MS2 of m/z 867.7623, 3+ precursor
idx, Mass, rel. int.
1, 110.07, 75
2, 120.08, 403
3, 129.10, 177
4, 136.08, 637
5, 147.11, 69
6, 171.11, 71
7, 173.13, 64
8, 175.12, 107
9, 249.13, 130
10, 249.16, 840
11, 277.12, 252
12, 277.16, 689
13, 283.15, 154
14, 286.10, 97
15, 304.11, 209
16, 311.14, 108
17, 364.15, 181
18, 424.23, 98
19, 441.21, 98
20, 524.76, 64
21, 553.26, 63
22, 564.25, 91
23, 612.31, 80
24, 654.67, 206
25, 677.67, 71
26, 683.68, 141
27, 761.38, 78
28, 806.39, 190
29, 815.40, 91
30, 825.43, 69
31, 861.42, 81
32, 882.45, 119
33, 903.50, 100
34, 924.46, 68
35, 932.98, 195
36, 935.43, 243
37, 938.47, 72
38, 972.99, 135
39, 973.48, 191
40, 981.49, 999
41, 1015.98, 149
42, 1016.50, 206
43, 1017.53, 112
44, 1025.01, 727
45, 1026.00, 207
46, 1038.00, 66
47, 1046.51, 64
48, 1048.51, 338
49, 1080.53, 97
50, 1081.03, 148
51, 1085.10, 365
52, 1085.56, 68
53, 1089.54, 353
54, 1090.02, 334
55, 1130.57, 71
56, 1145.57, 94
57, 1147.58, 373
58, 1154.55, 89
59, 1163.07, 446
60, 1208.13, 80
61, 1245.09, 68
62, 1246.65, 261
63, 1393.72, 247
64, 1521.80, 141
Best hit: LYFESPTNQQFVVLENKEMER
Reliability: secure
Calculated monoisotopic mass: 2600.2581 Da; Mass error: +2.7 ppm; Explained intensity: 74%; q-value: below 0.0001; Protein match: Threonine aldolase (DEACI_2812, A0A8S0W994); Position in protein: 281-301; Neutral mass: 2600.265 Da; Order not fixed by the main ion series: L1-Y2, N16-K17, E18-E20
Peak labels: y1 +R 175.12, y4 +EME 564.25, y6 +NK 806.39, y7 +E 935.43, y8 +L 1048.51, y8++ 524.76, y9 +V 1147.58, y10 +V 1246.65, y11 +F 1393.72, y12 +Q 1521.80, y12++ 761.38, y13++ +Q 825.43, y14++ +N 882.45, y15++ +T 932.98, y16++ +P 981.49, y17++ +S 1025.01, y18++ +E 1089.54, y19++ +F 1163.07, b2 +LY 277.16, b3 +F 424.23, b4 +E 553.26, y9-NH3 1130.57, y15-NH3++ 924.46, y16-NH3++ 972.99, y17-NH3++ 1016.50, y18-H2O++ 1080.53, y18-NH3++ 1081.03, y19-NH3++ 1154.55, a2 249.16, int(FE-CO) 249.13, int(FE) 277.12, int(YF-CO) 283.15, int(YF) 311.14, int(FES) 364.15, int(PTNQ) 441.21, Imm-F 120.08, Imm-Y 136.08

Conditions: Sample: Acididesulfobacillus acetoxydans. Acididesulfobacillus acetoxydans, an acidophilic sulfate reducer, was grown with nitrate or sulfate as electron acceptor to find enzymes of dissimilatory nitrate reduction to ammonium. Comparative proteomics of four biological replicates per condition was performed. Cleaved with trypsin. Instrument = Orbitrap Exploris 480; fragmentation = HCD.